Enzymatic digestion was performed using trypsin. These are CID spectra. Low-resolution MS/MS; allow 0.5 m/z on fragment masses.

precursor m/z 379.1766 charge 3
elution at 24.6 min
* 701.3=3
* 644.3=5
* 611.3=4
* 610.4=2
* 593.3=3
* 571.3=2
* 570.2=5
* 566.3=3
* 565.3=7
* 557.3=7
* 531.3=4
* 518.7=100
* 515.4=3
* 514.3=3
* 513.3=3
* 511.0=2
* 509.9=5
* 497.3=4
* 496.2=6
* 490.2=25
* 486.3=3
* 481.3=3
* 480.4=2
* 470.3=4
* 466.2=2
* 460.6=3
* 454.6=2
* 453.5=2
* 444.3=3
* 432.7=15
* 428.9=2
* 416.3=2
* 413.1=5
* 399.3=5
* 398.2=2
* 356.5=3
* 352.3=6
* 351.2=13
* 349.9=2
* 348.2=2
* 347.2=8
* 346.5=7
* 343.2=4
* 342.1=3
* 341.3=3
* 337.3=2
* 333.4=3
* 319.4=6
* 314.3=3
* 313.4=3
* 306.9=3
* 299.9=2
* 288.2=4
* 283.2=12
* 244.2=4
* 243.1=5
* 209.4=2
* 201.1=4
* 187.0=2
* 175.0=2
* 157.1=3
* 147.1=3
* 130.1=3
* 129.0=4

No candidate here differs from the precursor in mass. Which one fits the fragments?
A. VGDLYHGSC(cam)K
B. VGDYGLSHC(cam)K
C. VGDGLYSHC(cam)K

B
How many b and y ions match? 7 for A, 11 for B and 9 for C.

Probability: 99%
Interpreted peaks: 147.1 [y1 +K], 644.3 [y5], 701.3 [y6 +G], 351.2 [y6++], 432.7 [y7++ +Y], 490.2 [y8++ +D], 518.7 [y9++ +G], 157.1 [b2 +VG], 283.2 [y7-H2O+++ or y7-NH3+++]